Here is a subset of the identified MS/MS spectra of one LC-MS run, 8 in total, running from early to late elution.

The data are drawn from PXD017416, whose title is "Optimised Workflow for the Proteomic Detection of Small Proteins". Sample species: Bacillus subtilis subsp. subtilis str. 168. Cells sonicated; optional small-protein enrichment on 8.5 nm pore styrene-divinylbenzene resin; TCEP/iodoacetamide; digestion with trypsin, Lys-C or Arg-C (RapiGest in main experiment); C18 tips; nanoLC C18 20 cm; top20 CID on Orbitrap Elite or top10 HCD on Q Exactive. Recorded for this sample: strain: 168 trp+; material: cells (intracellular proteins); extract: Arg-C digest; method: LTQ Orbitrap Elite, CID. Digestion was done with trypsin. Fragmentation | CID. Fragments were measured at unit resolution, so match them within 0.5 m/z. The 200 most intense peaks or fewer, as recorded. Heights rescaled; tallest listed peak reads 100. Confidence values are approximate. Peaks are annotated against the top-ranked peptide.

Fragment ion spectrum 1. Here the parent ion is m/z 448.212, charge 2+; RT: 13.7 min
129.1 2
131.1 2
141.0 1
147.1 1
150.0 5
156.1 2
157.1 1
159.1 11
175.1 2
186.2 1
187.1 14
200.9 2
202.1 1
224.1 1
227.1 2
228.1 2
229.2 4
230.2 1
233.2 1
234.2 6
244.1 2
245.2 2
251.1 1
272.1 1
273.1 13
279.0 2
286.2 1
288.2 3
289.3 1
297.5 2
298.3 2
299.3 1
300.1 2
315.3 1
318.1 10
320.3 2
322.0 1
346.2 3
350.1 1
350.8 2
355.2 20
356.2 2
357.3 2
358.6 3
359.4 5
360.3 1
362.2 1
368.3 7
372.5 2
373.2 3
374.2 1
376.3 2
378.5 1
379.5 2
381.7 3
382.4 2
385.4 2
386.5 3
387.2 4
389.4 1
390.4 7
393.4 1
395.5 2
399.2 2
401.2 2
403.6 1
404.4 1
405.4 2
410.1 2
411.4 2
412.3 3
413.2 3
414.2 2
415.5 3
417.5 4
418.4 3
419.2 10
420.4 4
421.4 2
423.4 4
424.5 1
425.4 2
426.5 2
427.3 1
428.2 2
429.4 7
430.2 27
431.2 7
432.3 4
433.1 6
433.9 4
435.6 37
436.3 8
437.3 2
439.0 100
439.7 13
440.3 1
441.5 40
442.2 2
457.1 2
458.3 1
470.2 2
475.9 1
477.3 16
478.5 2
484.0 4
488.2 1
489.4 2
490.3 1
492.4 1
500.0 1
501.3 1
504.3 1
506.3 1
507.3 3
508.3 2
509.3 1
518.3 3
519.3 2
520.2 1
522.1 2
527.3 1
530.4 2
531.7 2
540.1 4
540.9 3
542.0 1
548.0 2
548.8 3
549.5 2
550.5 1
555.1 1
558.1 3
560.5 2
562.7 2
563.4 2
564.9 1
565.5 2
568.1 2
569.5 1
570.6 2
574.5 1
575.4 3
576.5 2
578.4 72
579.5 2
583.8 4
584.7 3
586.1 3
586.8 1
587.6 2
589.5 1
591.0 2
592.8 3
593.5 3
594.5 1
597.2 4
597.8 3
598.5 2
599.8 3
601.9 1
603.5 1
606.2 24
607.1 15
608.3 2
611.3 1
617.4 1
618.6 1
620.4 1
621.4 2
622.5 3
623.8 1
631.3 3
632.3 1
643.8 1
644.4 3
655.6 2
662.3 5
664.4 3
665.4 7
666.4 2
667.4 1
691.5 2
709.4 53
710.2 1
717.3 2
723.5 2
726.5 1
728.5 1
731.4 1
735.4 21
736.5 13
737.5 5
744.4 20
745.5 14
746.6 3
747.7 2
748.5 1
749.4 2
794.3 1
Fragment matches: 234.2 y2 +SK; 477.3 y5 +SGV; 578.4 y6 +T; 709.4 y7 +M; 355.2 y7^2; 187.1 b2 +DA; 318.1 b3 +M; 419.2 b4 +T; 662.3 b7 +SGV; 749.4 b8 +S; 373.2 y4-NH3; 401.2 b4-H2O; 159.1 a2; 439.0 parent-H2O^2; 420.4 b4 13C; 579.5 y6 13C
Sequences that fit: {"DAMTSGVSK": "99%"}
Chemical formula: C35H62N10O15S
Theoretical neutral mass: 894.4117 Da
Bond coverage: 5 of 8

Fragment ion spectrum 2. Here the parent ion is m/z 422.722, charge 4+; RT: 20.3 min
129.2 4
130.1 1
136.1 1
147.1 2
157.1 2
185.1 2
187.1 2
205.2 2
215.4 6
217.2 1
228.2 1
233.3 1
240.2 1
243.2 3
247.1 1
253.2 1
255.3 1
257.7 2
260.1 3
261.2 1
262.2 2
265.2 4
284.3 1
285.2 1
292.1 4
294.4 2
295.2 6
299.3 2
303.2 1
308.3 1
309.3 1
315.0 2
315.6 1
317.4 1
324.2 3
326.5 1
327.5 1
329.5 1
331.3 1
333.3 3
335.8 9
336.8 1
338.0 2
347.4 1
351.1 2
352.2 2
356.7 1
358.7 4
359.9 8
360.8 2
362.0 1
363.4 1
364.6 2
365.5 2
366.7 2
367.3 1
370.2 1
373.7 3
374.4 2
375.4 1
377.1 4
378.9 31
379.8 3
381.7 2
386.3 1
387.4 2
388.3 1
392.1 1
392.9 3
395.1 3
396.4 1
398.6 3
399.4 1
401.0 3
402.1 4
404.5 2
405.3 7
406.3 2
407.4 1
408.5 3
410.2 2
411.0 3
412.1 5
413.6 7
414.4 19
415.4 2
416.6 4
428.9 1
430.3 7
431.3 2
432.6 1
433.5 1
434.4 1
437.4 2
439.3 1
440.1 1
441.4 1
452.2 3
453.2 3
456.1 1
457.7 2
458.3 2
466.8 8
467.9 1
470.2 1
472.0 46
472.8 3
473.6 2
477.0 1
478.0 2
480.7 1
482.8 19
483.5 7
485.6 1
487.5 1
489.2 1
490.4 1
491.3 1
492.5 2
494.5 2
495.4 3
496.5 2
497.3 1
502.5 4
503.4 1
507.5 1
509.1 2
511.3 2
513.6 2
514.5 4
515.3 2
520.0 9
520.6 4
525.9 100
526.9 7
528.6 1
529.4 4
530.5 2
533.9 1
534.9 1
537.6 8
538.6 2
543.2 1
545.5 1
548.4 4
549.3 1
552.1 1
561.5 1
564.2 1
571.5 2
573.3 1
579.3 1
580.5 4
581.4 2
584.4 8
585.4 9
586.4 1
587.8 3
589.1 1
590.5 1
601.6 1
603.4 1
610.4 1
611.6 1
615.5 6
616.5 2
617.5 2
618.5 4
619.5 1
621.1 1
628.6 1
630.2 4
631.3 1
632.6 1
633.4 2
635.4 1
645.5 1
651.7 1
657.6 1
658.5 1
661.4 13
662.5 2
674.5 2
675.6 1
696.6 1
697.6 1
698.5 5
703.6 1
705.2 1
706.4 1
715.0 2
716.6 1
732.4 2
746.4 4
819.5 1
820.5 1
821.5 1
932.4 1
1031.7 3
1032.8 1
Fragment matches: 147.1 y1 +K; 262.2 y2 +D; 333.3 y3 +A; 430.3 y4 +P; 529.4 y5 +V; 378.9 y7^2 +VK; 472.0 y9^2 +GE; 537.6 y10^2 +M; 482.8 y13^3 +RDT; 525.9 y14^3 +E; 243.2 b2 +IE; 746.4 b6; 414.4 b11-H2O^3; 520.0 y14-H2O^3 or y14-NH3^3; 431.3 y4 13C; 530.5 y5 13C
Sequences that fit: {"IERDTMGEVKVPADK": "99%"}
Chemical formula: C71H122N20O25S
Theoretical neutral mass: 1686.8611 Da
Bond coverage: 10 of 14

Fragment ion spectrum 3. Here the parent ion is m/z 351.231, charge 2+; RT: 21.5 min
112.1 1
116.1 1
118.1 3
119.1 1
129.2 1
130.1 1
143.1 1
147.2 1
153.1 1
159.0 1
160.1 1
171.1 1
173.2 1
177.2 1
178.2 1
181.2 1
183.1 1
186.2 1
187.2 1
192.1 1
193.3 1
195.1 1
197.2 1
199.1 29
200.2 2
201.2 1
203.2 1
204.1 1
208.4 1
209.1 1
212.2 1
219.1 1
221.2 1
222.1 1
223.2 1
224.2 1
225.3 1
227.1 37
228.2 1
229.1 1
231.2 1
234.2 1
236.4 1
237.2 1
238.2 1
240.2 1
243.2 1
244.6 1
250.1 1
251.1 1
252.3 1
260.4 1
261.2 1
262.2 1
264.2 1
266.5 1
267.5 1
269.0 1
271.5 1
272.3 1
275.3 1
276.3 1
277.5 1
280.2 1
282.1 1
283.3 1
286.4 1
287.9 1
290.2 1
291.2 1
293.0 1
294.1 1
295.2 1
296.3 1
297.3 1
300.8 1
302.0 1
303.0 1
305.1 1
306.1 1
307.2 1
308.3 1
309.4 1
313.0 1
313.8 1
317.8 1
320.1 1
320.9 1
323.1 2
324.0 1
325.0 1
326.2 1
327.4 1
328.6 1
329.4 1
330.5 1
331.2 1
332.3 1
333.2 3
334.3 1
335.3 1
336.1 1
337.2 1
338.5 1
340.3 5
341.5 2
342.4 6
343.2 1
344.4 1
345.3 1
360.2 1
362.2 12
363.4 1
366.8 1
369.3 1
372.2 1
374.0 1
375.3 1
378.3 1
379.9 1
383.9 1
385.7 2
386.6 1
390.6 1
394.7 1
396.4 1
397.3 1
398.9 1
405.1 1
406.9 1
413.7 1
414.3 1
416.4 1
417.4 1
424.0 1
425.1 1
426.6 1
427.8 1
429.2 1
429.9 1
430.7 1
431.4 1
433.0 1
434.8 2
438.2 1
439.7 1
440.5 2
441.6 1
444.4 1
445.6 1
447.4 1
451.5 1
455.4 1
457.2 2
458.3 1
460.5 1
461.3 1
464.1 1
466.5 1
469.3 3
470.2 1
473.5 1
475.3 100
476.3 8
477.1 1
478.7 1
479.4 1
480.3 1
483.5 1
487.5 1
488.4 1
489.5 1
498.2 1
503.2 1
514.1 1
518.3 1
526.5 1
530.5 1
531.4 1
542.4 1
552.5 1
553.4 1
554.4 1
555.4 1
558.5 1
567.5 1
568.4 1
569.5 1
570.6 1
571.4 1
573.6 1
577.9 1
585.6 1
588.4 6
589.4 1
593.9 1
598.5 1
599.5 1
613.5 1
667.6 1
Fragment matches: 362.2 y4; 475.3 y5 +L; 588.4 y6 +L; 227.1 b2 +LL; 340.3 b3 +L; 457.2 y5-H2O; 199.1 a2; 342.4 parent-H2O^2; 458.3 y5-H2O 13C; 476.3 y5 13C; 589.4 y6 13C
Sequences that fit: {"LLLGTGK": "90%"}
Chemical formula: C32H60N8O9
Theoretical neutral mass: 700.4483 Da
Bond coverage: 3 of 6

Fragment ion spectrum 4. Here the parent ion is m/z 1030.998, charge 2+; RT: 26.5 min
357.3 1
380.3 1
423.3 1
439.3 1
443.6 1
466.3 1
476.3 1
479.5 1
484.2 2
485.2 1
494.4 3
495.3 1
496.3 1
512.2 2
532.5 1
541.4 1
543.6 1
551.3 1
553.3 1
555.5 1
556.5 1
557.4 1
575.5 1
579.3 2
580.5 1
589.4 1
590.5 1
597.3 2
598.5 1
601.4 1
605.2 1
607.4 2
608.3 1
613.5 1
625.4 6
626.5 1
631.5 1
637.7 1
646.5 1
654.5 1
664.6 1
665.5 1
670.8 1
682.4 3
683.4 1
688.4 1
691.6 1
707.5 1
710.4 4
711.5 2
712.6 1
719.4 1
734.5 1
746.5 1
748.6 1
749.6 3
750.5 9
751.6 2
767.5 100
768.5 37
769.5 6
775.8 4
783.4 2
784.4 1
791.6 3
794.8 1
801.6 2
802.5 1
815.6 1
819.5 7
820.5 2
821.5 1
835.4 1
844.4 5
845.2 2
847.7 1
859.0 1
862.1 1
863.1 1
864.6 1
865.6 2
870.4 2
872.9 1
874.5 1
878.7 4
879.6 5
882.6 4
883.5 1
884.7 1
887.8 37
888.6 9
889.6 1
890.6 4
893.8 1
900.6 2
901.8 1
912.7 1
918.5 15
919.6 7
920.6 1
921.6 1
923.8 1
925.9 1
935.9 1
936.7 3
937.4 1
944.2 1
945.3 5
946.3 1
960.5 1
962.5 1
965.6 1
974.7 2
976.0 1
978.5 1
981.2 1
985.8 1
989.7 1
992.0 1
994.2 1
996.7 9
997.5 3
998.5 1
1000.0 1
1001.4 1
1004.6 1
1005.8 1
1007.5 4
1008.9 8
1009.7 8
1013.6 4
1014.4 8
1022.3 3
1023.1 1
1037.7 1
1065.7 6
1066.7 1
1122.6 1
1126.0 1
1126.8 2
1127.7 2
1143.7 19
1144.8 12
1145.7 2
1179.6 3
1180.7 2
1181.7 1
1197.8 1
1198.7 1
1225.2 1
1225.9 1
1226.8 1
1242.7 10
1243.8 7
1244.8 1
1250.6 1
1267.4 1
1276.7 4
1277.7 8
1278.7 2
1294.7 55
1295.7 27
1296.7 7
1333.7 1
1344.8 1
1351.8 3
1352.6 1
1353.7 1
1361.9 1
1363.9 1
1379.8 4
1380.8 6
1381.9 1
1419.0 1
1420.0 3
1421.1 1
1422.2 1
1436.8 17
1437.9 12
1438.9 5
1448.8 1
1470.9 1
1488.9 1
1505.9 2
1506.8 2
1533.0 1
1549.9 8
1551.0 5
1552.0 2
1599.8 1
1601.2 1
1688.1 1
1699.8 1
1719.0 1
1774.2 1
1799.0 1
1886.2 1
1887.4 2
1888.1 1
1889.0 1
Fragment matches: 710.4 y7; 767.5 y8 +G; 882.6 y9 +D; 996.7 y10 +N; 1143.7 y11 +F; 1242.7 y12 +V; 1379.8 y13 +H; 1436.8 y14 +G; 1549.9 y15 +L; 945.3 y18^2 +DSH; 625.4 b6; 682.4 b7 +G; 819.5 b8 +H; 918.5 b9 +V; 1065.7 b10 +F; 1179.6 b11 +N; 1294.7 b12 +D; 1351.8 b13 +G; 1505.9 b15 +PG; 749.6 y8-H2O; 750.5 y8-NH3; 494.4 b5-H2O; 801.6 b8-H2O; 1276.7 b12-H2O; 1277.7 b12-NH3; 791.6 a8; 890.6 a9; 887.8 y17^2 or b18^2; 1022.3 parent-H2O^2; 495.3 b5-H2O 13C; 626.5 b6 13C; 683.4 b7 13C; 711.5 y7 13C; 751.6 y8-NH3 13C; 768.5 y8 13C; 802.5 b8-H2O 13C; 820.5 b8 13C; 883.5 y9 13C; 919.6 b9 13C; 997.5 y10 13C; 1066.7 b10 13C; 1144.8 y11 13C; 1180.7 b11 13C; 1243.8 y12 13C; 1278.7 b12-NH3 13C; 1295.7 b12 13C; 1352.6 b13 13C; 1437.9 y14 13C; 1506.8 b15 13C; 1551.0 y15 13C
Sequences that fit: {"TADSHLGHVFNDGPGPNGLR": "99%"}
Chemical formula: C88H133N29O29
Theoretical neutral mass: 2059.9824 Da
Bond coverage: 11 of 19

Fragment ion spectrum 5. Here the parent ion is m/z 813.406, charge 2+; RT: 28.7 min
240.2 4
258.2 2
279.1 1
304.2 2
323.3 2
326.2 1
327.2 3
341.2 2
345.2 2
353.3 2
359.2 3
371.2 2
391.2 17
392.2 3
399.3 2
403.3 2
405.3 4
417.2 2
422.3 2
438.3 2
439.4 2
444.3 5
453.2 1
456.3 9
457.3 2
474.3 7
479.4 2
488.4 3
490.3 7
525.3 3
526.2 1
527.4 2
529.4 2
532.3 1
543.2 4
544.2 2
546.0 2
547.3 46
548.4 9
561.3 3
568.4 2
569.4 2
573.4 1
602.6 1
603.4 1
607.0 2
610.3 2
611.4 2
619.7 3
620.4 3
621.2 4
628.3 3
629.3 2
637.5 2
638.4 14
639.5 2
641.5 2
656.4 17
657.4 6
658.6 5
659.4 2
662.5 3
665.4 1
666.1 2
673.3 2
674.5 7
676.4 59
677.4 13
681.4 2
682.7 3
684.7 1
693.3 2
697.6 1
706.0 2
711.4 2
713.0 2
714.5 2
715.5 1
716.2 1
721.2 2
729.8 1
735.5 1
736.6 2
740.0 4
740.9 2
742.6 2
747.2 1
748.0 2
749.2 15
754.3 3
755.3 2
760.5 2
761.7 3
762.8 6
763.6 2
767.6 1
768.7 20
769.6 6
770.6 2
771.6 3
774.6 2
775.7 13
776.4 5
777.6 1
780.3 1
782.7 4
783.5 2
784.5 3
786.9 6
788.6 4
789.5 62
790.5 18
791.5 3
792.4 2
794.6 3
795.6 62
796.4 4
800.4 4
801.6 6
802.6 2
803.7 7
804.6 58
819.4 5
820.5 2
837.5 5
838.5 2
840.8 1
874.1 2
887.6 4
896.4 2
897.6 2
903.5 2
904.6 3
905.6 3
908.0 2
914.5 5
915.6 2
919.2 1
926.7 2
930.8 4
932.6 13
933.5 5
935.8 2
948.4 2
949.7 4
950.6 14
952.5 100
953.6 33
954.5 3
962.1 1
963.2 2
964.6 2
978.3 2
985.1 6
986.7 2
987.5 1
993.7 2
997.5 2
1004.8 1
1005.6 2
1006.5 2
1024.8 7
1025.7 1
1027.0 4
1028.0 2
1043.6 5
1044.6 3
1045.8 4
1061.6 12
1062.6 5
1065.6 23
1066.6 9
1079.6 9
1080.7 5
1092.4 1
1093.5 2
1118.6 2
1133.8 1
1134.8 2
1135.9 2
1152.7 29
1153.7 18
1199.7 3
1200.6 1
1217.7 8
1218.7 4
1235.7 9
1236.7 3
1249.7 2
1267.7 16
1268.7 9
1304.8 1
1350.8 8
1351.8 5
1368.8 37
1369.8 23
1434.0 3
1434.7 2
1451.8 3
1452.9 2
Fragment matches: 304.2 y2 +ER; 391.2 y3 +S; 490.3 y4 +V; 547.3 y5 +G; 676.4 y6 +E; 789.5 y7 +I; 952.5 y8 +Y; 1065.6 y9 +L; 1152.7 y10 +S; 1267.7 y11 +D; 1368.8 y12 +T; 749.2 y13^2 +K; 258.2 b2 +EK; 359.2 b3 +T; 474.3 b4 +D; 561.3 b5 +S; 674.5 b6 +L; 837.5 b7 +Y; 950.6 b8 +I; 1079.6 b9 +E; 1235.7 b11 +GV; 1451.8 b13 +SE; 1350.8 y12-H2O; 240.2 b2-H2O; 341.2 b3-H2O; 456.3 b4-H2O; 656.4 b6-H2O; 819.4 b7-H2O; 932.6 b8-H2O; 1061.6 b9-H2O; 1118.6 b10-H2O; 1217.7 b11-H2O; 804.6 parent-H2O^2; 392.2 y3 13C; 548.4 y5 13C; 677.4 y6 13C; 790.5 y7 13C; 838.5 b7 13C; 953.6 y8 13C; 1066.6 y9 13C; 1080.7 b9 13C; 1153.7 y10 13C; 1236.7 b11 13C; 1268.7 y11 13C; 1351.8 y12-H2O 13C; 1369.8 y12 13C; 1452.9 b13 13C
Sequences that fit: {"EKTDSLYIEGVSER": "99%"}
Chemical formula: C69H112N18O27
Theoretical neutral mass: 1624.7944 Da
Bond coverage: 13 of 13

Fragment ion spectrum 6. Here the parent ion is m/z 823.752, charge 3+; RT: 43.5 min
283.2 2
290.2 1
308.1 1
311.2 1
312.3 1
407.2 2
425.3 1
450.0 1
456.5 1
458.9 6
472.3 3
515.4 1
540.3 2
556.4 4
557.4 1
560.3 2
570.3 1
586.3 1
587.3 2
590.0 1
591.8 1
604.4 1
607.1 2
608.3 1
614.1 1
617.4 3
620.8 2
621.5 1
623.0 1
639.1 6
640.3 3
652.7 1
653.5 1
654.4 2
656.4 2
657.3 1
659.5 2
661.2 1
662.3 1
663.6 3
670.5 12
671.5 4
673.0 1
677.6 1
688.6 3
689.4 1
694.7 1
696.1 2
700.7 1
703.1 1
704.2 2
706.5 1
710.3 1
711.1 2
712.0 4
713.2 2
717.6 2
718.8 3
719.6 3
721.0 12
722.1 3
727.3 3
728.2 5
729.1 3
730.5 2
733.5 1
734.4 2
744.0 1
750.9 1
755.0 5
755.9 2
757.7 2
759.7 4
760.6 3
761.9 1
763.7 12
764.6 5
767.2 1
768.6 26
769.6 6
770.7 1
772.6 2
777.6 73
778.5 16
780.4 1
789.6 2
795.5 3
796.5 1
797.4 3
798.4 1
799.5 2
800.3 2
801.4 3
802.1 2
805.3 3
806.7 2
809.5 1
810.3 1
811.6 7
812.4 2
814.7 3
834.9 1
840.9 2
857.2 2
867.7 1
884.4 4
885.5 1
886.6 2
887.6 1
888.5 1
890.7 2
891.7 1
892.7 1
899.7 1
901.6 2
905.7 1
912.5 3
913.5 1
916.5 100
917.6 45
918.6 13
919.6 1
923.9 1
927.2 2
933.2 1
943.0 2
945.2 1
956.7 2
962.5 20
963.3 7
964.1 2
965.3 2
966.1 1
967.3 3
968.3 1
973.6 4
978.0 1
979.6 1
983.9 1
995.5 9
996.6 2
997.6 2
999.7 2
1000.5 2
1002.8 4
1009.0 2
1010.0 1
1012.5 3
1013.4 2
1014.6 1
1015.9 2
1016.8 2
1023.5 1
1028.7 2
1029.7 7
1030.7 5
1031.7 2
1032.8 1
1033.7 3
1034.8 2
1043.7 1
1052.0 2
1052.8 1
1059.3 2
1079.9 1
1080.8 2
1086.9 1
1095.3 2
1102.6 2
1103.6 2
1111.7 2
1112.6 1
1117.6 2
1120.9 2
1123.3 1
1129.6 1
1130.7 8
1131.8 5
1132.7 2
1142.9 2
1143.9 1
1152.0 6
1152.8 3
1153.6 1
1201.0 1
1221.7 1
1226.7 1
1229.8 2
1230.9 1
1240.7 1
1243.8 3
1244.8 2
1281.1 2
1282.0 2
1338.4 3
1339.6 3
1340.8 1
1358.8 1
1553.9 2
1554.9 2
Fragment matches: 472.3 y4; 688.6 y6 +TD; 916.5 y8 +PM; 1029.7 y9 +I; 1130.7 y10 +T; 797.4 b6; 884.4 b7 +S; 1012.5 b8 +K; 1111.7 b9 +V; 1553.9 b13; 777.6 b13^2; 999.7 b17^2; 407.2 b3-H2O; 995.5 b8-NH3; 768.6 b13-H2O^2; 670.5 b11^2 or y6-H2O; 689.4 y6 13C; 798.4 b6 13C; 885.5 b7 13C; 917.6 y8 13C; 996.6 b8-NH3 13C; 1013.4 b8 13C; 1030.7 y9 13C; 1112.6 b9 13C; 1131.8 y10 13C; 1554.9 b13 13C
Sequences that fit: {"FYNDKESKVEVTIPMTDLALR": "99%"}
Chemical formula: C110H177N27O35S
Theoretical neutral mass: 2468.2621 Da
Bond coverage: 9 of 20

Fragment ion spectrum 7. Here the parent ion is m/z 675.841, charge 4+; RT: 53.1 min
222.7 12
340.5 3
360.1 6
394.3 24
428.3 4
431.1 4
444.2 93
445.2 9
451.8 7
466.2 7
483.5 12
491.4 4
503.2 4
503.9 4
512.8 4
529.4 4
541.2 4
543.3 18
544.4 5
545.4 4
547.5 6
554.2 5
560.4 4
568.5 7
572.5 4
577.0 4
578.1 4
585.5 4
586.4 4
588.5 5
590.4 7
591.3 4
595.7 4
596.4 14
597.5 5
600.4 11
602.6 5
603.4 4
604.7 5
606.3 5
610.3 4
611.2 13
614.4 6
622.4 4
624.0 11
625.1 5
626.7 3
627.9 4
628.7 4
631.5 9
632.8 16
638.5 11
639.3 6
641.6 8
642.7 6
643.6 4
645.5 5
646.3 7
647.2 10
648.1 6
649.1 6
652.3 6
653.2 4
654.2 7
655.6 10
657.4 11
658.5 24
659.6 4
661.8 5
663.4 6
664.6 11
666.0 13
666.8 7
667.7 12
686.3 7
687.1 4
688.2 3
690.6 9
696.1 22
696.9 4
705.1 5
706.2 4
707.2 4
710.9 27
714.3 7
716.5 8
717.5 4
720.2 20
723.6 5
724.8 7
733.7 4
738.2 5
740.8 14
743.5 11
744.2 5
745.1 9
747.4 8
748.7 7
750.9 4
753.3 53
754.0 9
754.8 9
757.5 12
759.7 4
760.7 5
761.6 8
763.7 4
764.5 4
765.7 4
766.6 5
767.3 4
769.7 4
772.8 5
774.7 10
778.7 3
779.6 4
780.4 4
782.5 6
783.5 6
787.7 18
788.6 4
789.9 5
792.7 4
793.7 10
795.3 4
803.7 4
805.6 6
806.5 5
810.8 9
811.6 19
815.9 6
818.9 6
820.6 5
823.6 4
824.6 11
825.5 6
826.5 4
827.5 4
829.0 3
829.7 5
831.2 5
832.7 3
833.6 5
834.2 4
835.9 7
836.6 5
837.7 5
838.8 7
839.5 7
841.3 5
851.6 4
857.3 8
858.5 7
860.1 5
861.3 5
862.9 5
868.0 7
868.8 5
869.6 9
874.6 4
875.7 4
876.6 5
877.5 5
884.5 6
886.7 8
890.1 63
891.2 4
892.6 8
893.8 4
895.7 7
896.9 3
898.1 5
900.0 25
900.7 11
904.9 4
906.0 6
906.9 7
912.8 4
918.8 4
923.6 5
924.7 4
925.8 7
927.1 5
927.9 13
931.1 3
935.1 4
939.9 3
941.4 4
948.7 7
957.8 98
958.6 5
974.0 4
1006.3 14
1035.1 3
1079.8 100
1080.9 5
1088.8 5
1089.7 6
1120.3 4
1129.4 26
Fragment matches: 444.2 y4; 222.7 y4^2; 543.3 y5 +V; 690.6 y6 +F; 787.7 y7 +P; 394.3 y7^2; 774.7 y13^2; 900.0 b15^2; 957.8 b16^2 +D; 1006.3 b17^2 +P; 1079.8 b18^2 +F; 720.2 b18^3; 1129.4 b19^2 +V; 753.3 b19^3; 632.8 b11-H2O^2 or b16-H2O^3; 445.2 y4 13C; 544.4 y5 13C; 788.6 y7 13C
Sequences that fit: {"GYLHLPELTEEKFLQDPFVPGDR": "99%"}
Chemical formula: C125H186N30O37
Theoretical neutral mass: 2699.3595 Da
Bond coverage: 6 of 22

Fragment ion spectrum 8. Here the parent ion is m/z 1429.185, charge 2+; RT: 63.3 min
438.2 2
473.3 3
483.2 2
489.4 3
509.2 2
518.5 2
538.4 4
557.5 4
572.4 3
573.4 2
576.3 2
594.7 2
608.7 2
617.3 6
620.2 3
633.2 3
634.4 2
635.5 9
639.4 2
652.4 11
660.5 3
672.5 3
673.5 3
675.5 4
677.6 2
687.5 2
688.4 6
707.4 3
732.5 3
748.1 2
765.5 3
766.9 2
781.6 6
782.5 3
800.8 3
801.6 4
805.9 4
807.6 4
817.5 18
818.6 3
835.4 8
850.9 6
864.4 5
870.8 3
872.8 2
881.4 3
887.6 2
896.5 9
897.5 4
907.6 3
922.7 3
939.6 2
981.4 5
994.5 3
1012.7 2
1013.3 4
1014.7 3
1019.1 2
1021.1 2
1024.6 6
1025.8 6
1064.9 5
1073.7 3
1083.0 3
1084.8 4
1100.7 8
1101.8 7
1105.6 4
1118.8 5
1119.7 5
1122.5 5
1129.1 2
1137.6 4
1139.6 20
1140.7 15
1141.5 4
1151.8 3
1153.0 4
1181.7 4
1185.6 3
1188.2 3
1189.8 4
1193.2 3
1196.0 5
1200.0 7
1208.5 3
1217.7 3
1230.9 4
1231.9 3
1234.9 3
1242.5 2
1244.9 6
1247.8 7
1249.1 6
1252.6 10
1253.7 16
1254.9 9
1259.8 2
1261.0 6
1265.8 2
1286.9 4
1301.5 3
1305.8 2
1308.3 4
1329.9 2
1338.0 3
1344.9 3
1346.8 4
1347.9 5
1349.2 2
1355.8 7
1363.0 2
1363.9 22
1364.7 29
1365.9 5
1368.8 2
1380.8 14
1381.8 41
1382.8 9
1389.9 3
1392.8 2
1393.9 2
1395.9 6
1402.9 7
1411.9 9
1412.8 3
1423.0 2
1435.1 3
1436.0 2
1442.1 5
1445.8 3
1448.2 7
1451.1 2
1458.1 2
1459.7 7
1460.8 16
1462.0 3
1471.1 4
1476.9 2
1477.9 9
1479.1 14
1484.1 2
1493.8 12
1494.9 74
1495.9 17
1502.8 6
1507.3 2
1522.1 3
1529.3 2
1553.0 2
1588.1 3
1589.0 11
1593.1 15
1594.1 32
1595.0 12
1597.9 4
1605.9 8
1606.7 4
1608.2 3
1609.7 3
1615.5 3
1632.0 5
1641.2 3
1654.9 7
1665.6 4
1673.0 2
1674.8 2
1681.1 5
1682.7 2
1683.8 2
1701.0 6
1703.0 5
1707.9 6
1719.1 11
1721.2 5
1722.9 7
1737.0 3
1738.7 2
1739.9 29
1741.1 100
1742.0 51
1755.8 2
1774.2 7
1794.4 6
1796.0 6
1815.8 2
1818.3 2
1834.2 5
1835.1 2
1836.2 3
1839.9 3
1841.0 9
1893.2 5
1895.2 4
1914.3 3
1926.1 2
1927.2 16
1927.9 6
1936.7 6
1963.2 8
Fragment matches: 538.4 y4; 652.4 y5 +N; 896.5 y7 +DE; 1024.6 y8 +Q; 1139.6 y9 +D; 1252.6 y10 +L; 1380.8 y11 +Q; 1493.8 y12 +I; 1739.9 y14 +FV; 672.5 b7; 835.4 b8 +Y; 1265.8 b12; 1364.7 b13 +V; 1477.9 b14 +I; 1605.9 b15 +Q; 1719.1 b16 +L; 1122.5 y9-NH3; 1722.9 y14-NH3; 817.5 b8-H2O; 1100.7 b11-H2O; 1247.8 b12-H2O; 1346.8 b13-H2O; 1460.8 b14-NH3; 1589.0 b15-NH3; 1701.0 b16-H2O; 807.6 a8; 818.6 b8-H2O 13C; 897.5 y7 13C; 1140.7 y9 13C; 1365.9 b13 13C; 1462.0 b14-NH3 13C; 1606.7 b15 13C
Sequences that fit: {"SGILAETYPSVFVIQLDQDENSFER": "99%"}
Chemical formula: C127H193N31O44
Theoretical neutral mass: 2856.3818 Da
Bond coverage: 12 of 24